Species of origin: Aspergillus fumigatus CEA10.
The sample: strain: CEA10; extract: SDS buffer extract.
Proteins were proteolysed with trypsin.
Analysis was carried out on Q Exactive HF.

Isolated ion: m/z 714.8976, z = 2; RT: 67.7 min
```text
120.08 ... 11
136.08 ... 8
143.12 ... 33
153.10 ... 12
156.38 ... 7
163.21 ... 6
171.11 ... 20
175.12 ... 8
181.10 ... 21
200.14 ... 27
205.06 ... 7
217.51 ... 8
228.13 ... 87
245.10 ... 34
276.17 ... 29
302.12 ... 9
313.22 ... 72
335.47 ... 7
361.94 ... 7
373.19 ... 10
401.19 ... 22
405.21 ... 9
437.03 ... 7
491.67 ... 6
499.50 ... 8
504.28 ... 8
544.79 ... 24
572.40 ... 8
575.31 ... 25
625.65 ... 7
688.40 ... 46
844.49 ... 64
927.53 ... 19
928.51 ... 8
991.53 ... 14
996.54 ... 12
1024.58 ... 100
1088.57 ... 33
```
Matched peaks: 175.12 y1+; 276.17 y2+; 405.21 y3+; 504.28 y4+; 575.31 y5+; 688.40 y6+; 844.49 y8+; 991.53 y9+; 1088.57 y10+; 544.79 y10++; 171.11 b2+; 228.13 b3+; 1024.58 b11+; 927.53 y9-CH4SO+; 153.10 b2-H2O+; 143.12 a2+; 200.14 a3+; 205.06 M[Oxidation]G internal; 245.10 PM[Oxidation] internal; 302.12 PM[Oxidation]G internal; 401.19 PM[Oxidation]GV internal
Top hit: LGGIPM[Oxidation]GVIAVETR (99%)
Mods: oxidation on M6 | Elemental formula: C62H109N17O19S | Precursor mass error: +0.0 ppm | Explained intensity: 75% | Cleavages seen: 11 of 13 | Species: Aspergillus fumigatus